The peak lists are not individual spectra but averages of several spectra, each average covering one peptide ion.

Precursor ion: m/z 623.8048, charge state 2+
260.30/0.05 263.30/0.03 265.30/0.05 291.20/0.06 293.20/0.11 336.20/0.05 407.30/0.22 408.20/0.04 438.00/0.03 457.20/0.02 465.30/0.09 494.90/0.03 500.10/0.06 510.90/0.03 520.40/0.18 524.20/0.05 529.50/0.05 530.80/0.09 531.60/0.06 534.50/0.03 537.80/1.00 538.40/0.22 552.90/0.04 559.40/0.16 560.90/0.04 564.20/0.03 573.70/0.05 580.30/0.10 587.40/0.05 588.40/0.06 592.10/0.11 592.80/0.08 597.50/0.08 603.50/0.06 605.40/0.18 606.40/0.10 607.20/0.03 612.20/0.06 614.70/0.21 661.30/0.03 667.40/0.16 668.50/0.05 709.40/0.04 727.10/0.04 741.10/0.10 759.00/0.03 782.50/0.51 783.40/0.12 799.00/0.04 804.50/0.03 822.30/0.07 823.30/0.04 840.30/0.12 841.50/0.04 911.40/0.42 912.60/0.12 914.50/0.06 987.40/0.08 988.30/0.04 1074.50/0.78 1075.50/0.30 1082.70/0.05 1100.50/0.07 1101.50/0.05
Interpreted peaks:
260.30,y2
407.30,y3
520.40,y4
667.40,y5
782.50,y6
911.40,y7
1074.50,y8
537.80,y8++
336.20,b3
465.30,b4
580.30,b5
840.30,b7
987.40,b8
1100.50,b9
709.40,b6-H2O
822.30,b7-H2O
614.70,p-H2O++
408.20,y3 M+1
668.50,y5 M+1
783.40,y6 M+1
823.30,b7-H2O M+1
912.60,y7 M+1
988.30,b8 M+1
1075.50,y8 M+1
1101.50,b9 M+1
Likeliest peptide: TAYEDFLM(ox)LK, probability 99%
Modifications: oxidation on M8
Chemical formula: C57H87N11O18S
Monoisotopic mass: 1245.5951 Da
Share of listed intensity explained: 66%
Cleavages seen: 8 of 9
Source protein: NuA4 acetyltransferase complex subunit Tra2 (tra2, Q10064)
Location: 3041-3050

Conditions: In terms of species, the sample is from Schizosaccharomyces pombe. Which fragmentation method? CID. Expect fragment mass errors of up to 0.5 m/z.